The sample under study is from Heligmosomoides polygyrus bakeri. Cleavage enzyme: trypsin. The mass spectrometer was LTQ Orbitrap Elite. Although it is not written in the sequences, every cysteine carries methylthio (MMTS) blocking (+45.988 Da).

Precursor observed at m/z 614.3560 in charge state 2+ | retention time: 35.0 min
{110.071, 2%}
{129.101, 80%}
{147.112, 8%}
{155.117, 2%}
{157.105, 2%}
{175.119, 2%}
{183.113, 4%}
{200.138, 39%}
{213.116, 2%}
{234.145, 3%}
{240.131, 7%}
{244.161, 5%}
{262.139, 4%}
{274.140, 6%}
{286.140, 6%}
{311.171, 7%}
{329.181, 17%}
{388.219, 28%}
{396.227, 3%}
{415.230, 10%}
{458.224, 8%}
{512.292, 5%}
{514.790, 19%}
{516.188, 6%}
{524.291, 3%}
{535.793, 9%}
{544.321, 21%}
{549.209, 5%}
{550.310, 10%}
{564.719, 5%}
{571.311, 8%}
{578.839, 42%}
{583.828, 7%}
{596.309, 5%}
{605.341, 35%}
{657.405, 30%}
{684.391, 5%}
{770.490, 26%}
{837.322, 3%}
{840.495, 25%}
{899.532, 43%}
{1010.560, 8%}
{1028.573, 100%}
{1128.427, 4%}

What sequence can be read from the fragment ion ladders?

A precursor at m/z 614.3560 with charge 2+ means a neutral mass of 1226.697 Da.

y ladder, read from the C-terminal end, beginning with water plus a proton (19.018):
y1 147.112: +128.094 = K
y2 234.145: +87.033 = S
y4 388.219: +154.074 = maybe G + P; order not shown
y5 544.321: +156.102 = R
y6 657.405: +113.084 = L/I
y7 770.490: +113.085 = L/I
y8 899.532: +129.042 = E
y9 1028.573: +129.041 = E
From the end of the y ladder to the whole peptide (MH+): 199.13 = maybe A + K; order not shown

Take a proton (1.007) as the start and read the b series from the N-terminus:
b2 200.138: +199.131 = maybe A + K; order not shown
b3 329.181: +129.043 = E
b4 458.224: +129.043 = E
b5 571.311: +113.087 = L/I
b6 684.391: +113.080 = L/I
b7 840.495: +156.104 = R

What the steps support is [199.131 Da]EELLR[154.074 Da]SK; they leave the rest open. Each L may be isoleucine.

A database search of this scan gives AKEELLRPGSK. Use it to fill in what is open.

199.131 Da is AK, whose residues add up to 199.132.
154.074 Da is PG, whose residues add up to 154.074.
The peptide's calculated mass is 1226.698 Da.

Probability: 99%
Ion assignments: 129.101 = y_1-H2O, 147.112 = y_1, 183.113 = b_2-NH3, 200.138 = b_2, 234.145 = y_2, 274.140 = y_3-NH3, 311.171 = b_3-H2O, 329.181 = b_3, 388.219 = y_4, 458.224 = b_4, 514.790 = y_9++, 544.321 = y_5, 571.311 = b_5, 578.839 = y_10++, 657.405 = y_6, 684.391 = b_6, 770.490 = y_7, 840.495 = b_7, 899.532 = y_8, 1010.560 = y_9-H2O, 1028.573 = y_9